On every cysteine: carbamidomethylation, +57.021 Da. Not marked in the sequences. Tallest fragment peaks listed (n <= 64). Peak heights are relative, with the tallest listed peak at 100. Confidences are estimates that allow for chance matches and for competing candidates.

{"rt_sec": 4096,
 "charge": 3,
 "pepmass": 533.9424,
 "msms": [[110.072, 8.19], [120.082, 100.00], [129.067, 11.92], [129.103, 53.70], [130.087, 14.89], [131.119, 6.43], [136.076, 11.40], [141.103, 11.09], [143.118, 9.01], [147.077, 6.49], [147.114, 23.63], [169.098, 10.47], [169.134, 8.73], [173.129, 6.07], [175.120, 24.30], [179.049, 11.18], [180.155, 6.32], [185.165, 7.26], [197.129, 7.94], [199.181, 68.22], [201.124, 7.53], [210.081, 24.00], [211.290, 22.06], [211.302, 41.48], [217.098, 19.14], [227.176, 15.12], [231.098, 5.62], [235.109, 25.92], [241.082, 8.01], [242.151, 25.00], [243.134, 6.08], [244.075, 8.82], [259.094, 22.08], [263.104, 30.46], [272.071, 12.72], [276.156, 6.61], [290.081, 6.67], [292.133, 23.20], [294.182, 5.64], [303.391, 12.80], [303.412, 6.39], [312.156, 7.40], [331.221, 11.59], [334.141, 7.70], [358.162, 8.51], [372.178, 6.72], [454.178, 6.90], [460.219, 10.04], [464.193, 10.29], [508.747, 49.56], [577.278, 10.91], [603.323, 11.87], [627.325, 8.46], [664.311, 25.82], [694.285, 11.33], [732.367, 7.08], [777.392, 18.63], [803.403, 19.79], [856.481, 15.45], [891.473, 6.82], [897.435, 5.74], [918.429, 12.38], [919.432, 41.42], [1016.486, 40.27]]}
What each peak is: 175.120 [y1], 199.181 [a2], 227.176 [b2], 294.182 [int. VPP], 358.162 [int. EEV], 372.178 [int. IEE], 460.219 [y7^2], 508.747 [y8^2], 694.285 [y5], 919.432 [y7], 1016.486 [y8]
Proposed sequence: LIEEVPPKECTER
Posterior probability: 0.90
Other possibilities: none
Calculated monoisotopic mass: 1598.7974 Da
Precursor error: +5.0 ppm
Matched intensity: 26%
Bonds covered: 5 of 12
Protein: NADH dehydrogenase [ubiquinone] iron-sulfur protein 6, mitochondrial (ND-13A, Q9VMU0)
Protein positions: 71-83
Species: Drosophila melanogaster
Precursor neutral mass: 1598.805 Da
Order not fixed by the main ion series: E3-V5, P7-K8, E9-E12
Probable second peptide in the scan: ECLSICER/2 at m/z 533.74, with 290.081 [b2], 464.193 [y3], 577.278 [y4], 664.311 [y5], 777.392 [y6]

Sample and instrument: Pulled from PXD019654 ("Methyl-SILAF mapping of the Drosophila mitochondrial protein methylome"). Biological source: Drosophila melanogaster. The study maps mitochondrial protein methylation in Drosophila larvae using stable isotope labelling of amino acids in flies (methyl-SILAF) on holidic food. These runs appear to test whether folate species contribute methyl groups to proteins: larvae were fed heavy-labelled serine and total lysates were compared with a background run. The peptides come from proteins digested with trypsin. Peptides were fragmented with HCD.